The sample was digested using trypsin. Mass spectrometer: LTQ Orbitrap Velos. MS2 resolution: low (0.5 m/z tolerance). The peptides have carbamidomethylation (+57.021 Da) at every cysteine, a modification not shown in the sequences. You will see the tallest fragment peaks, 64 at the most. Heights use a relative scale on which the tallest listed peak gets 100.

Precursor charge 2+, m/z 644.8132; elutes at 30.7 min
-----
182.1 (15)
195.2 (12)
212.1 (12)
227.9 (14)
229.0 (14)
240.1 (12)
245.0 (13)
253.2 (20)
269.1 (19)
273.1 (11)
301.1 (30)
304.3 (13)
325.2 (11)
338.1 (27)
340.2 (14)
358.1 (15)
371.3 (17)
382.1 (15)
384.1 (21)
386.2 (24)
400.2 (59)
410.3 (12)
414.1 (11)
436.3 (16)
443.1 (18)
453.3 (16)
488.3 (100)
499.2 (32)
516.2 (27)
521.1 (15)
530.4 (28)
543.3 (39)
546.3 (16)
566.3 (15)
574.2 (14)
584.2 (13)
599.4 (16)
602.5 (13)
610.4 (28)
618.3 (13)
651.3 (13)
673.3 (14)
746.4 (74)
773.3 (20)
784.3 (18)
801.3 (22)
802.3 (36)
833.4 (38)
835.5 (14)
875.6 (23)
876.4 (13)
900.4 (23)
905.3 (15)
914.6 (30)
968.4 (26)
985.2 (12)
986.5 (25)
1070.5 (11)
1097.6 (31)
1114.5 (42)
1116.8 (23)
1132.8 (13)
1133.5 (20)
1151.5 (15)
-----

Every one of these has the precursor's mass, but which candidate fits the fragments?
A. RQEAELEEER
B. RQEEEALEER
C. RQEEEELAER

Candidate C. b and y ions matched in the spectrum: 8 for A, 10 for B and 12 for C.

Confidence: 99%
Peak identities:
488.3 → y4
746.4 → y6
1114.5 → b9
543.3 → b4
914.6 → b7
968.4 → b8-17
986.5 → y8-18
386.2 → a3
875.6 → y7
801.3 → b6
784.3 → b6-17
358.1 → y3-17
304.3 → y2
876.4 → y7 isotope
414.1 → b3